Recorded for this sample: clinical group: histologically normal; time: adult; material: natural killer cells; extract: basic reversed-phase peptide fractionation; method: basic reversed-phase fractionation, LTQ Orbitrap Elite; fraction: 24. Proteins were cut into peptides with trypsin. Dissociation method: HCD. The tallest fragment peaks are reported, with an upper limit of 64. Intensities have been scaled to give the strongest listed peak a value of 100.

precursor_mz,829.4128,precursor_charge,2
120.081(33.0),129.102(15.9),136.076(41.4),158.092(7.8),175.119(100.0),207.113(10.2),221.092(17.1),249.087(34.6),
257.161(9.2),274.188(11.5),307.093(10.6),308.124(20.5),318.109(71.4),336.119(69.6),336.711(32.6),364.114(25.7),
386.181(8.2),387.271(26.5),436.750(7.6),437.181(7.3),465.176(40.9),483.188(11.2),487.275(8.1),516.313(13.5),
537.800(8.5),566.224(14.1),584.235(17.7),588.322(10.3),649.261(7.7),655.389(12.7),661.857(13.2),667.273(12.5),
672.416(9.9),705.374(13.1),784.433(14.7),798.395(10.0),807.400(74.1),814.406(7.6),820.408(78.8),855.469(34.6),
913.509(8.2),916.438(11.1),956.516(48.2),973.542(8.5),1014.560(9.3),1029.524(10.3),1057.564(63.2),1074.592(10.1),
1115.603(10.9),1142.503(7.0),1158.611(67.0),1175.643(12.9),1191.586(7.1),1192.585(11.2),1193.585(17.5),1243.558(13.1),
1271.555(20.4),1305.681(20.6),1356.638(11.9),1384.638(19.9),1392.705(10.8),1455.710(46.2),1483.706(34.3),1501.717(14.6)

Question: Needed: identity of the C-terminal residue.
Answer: That is arginine (R).

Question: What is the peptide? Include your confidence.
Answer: GYN[+0.9840]FTTTAEREIVR (prob. 0.99)

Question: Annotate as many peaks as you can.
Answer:
- 120.08: F immonium
- 136.08: Y immonium
- 158.09: y1-NH3
- 175.12: y1
- 221.09: b2
- 257.16: y2-NH3
- 274.19: y2
- 308.12: a3
- 318.11: b3-H2O
- 336.12: b3
- 387.27: y3
- 436.75: y7++
- 465.18: b4-H2O
- 483.19: b4
- 487.28: y8++
- 516.31: y4
- 537.80: y9++
- 566.22: b5-H2O
- 584.24: b5
- 588.32: y10++
- 655.39: y5-NH3
- 661.86: y11++
- 667.27: b6-H2O
- 672.42: y5
- 784.43: y6-NH3
- 820.41: precursor-H2O++
- 855.47: y7-NH3
- 956.52: y8-NH3
- 973.54: y8
- 1057.56: y9-NH3
- 1074.59: y9
- 1142.50: b10
- 1158.61: y10-NH3
- 1175.64: y10
- 1243.56: a11
- 1271.56: b11
- 1305.68: y11-NH3
- 1356.64: a12
- 1384.64: b12
- 1455.71: a13
- 1483.71: b13